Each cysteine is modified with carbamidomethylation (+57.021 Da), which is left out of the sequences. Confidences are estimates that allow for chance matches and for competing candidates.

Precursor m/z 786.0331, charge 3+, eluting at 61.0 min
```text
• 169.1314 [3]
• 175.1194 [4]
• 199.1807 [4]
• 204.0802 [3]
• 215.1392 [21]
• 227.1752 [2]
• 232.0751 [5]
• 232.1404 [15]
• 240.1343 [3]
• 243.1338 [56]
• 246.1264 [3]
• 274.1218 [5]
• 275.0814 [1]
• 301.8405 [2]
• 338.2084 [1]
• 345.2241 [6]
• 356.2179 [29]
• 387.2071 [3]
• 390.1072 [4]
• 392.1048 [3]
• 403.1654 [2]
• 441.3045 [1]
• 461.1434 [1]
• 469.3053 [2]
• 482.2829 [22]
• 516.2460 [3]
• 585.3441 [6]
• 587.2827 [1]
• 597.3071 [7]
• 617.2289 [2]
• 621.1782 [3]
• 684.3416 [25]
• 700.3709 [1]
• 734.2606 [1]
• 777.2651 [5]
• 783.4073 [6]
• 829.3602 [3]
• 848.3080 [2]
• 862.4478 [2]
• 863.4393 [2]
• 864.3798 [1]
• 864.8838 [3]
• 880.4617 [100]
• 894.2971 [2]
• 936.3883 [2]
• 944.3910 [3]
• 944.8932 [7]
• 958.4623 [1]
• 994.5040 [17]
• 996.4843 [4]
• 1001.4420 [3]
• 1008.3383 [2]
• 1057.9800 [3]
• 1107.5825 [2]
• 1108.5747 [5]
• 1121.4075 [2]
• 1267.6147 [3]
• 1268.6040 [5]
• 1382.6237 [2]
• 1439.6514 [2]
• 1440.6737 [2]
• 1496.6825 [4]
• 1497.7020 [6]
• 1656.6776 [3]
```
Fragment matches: 175.12 (y1 +R); 232.14 (y2 +G); 345.22 (y3 +I); 482.28 (y4 +H); 597.31 (y5 +D); 684.34 (y6 +S); 783.41 (y7 +V); 880.46 (y8 +P); 994.50 (y9 +N); 1107.58 (y10 +L); 1267.61 (y11 +C); 1382.62 (y12 +N(deam)); 1439.65 (y13 +G); 1496.68 (y14 +G); 864.38 (y16^2 +AC); 944.39 (y17^2 +C); 243.13 (b2 +IE); 356.22 (b3 +L); 469.31 (b4 +L); 700.37 (b6 +CA); 862.45 (y8-18); 863.44 (y8-17); 338.21 (b3-18); 215.14 (a2); 441.30 (a4); 199.18 (internal-LL-28); 204.08 (internal-CA-28); 227.18 (internal-LL); 232.08 (internal-CA); 246.13 (internal-LC-28); 274.12 (internal-LC); 275.08 (internal-CGG); 387.21 (internal-LLC); 390.11 (internal-CGGN(deam)); 392.10 (internal-CAC); 516.25 (internal-ELLC)
Match: IELLCACGGN(deam)CLNPVSDHIGR 0.80 / IELLCACGGNCLN(deam)PVSDHIGR 0.05
Localization is not certain.
Measured neutral mass: 2355.077 Da

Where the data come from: Taxon: Sordaria macrospora. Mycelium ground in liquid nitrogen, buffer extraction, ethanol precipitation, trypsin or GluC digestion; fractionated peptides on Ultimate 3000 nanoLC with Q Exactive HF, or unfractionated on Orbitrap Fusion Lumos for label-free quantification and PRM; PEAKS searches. Experimental condition: strain: R19027 (wild type); genotype: wild type; genome: PRJNA391581; material: mycelium; time: 7 days; medium: BMM liquid medium; method: trypsin digestion, pH 8. Proteolysis: trypsin.